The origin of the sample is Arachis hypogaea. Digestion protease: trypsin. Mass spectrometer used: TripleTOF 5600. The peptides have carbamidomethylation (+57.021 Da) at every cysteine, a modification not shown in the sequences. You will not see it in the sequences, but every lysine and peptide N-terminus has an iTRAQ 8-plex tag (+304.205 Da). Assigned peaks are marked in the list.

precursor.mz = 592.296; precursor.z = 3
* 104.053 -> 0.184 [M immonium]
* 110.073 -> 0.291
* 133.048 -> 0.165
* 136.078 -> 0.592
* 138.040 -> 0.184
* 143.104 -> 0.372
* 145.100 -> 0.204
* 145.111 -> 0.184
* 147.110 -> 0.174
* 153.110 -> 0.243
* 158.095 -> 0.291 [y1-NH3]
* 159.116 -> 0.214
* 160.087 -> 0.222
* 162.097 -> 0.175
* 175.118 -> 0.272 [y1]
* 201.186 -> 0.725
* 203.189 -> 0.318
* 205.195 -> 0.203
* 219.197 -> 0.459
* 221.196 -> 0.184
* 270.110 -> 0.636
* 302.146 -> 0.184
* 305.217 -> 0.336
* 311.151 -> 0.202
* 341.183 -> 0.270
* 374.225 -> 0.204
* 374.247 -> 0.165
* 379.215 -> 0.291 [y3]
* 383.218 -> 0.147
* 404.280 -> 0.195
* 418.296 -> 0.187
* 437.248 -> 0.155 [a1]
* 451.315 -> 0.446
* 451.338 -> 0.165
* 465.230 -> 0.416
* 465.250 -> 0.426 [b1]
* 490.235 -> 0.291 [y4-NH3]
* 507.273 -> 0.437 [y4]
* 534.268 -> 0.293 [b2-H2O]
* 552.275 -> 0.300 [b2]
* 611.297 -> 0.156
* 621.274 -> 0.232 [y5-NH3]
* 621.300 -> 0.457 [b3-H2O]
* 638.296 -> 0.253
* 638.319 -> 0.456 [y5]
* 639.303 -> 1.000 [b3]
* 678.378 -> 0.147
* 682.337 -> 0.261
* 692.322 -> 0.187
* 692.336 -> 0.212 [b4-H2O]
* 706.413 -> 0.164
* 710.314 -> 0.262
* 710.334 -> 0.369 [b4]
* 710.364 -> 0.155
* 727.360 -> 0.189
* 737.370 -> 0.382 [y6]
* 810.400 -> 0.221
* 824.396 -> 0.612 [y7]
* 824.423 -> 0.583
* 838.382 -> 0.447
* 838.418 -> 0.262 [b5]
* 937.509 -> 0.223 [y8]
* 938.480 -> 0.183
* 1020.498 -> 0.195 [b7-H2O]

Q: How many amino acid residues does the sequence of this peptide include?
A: 13 amino acid residues.

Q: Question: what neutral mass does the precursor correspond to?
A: 1773.866 Da [(m/z − 1.00728) × 3].

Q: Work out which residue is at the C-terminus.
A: The residue is arginine (R).

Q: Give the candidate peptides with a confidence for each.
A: CSSAQLSVMQGFR (99%)

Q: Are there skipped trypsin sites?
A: None were missed.

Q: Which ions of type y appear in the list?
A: y1, y3, y4, y5, y6, y7 and y8.

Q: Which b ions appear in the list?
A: b1, b2, b3, b4 and b5.

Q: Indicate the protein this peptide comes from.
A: Pectin acetylesterase (Ahy_A01g003776, A0A445ETU5), residues 367 to 379 (shared; other genes: 1).